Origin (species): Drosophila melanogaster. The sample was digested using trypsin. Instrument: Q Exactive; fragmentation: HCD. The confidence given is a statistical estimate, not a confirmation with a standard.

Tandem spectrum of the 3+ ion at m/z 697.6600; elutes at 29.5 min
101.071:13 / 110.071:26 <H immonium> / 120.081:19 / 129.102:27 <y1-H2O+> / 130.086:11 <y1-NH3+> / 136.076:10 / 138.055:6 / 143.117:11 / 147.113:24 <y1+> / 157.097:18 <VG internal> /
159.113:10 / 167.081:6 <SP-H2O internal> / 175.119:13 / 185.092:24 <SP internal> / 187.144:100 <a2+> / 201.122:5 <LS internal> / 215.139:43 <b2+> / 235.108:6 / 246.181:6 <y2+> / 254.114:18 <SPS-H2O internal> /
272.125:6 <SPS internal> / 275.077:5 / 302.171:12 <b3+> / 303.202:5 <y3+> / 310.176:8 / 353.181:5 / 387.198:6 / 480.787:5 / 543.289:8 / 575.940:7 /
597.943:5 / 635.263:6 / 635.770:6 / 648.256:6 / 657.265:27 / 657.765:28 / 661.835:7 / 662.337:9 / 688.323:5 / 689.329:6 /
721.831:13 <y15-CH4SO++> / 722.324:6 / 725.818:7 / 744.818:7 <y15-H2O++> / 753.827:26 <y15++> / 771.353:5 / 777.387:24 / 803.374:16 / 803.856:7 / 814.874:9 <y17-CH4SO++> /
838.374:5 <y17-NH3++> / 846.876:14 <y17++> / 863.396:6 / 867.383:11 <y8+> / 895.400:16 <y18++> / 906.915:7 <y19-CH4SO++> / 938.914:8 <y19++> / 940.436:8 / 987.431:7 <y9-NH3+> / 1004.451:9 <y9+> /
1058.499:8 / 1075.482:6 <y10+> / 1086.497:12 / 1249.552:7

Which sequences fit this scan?
TLSPSVGSGETAHSNEM[Oxidation]SGVK
Confidence: secure, 99%